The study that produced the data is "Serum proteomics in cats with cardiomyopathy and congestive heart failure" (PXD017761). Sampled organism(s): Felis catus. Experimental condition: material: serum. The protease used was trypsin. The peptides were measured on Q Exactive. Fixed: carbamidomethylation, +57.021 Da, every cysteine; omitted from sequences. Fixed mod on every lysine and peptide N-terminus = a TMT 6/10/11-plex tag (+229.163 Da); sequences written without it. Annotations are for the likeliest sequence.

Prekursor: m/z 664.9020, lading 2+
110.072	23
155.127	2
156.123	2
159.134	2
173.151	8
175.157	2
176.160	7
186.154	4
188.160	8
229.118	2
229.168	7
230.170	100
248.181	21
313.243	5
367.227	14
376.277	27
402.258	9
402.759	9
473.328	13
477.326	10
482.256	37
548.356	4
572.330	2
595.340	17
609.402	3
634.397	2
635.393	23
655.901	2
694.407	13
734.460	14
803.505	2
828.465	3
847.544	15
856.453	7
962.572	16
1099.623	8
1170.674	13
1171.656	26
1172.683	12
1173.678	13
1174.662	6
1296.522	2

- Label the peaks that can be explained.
  y1 +K = 376.277; y2 +T = 477.326; y3 +A = 548.356; y4 +S = 635.393; y5 +V = 734.460; y6 +L = 847.544; y7 +D = 962.572; b1 +H = 367.227; b2 +D = 482.256; b3 +L = 595.340; b4 +V = 694.407; prec-H2O++ = 655.901; DL internal = 229.118; immonium H = 110.072; intact tag = 230.170

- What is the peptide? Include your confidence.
  HDLVSATK
Confidence: 99%